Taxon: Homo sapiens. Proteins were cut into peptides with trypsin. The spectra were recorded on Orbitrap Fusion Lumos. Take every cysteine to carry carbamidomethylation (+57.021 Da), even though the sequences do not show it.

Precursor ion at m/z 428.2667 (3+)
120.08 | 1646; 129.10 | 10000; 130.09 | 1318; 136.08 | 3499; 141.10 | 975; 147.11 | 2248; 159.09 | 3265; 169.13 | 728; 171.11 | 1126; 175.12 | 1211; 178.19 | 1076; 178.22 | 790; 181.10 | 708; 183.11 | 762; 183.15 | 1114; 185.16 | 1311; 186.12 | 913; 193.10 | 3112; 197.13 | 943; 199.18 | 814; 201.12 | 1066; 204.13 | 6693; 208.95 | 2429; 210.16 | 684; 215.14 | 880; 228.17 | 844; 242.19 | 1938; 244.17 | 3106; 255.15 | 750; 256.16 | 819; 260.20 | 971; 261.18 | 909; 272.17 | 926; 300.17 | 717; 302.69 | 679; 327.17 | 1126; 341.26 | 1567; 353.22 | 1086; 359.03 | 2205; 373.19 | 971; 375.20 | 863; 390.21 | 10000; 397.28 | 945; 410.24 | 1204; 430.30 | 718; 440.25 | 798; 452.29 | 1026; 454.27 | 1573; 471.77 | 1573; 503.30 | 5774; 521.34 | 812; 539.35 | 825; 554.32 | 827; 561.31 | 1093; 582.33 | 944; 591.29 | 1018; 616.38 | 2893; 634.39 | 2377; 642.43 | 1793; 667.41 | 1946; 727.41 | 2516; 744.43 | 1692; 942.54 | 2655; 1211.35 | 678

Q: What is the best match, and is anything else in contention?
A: IKVPTQIIWGK, confident, 99%

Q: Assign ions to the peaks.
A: y1-H2O 129.10 | y3 390.21 | y2 204.13 | y4 503.30 | Imm-W 159.09 | y5 616.38 | y8 942.54 | y6-NH3 727.41 | y1 147.11 | b6 667.41 | b2 242.19 | y6 744.43 | y8^2 471.77 | b3 341.26 | y1-NH3 130.09 | internal PTQ 327.17 | y3-NH3 373.19 | internal VP 197.13 | internal IW-CO 272.17 | y2-H2O 186.12 | b5-H2O^2 261.18 | internal KV 228.17 | b5 539.35 | b5-H2O 521.34 | internal PTQI 440.25 | internal VP-CO 169.13 | internal IW 300.17

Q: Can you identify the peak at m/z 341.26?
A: Ion b3 is the peak at m/z 341.26: the first 3 residues (IKV), charge 1+.

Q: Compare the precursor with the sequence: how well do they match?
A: The deviation from the calculated m/z of 428.2676 is -2.0 ppm.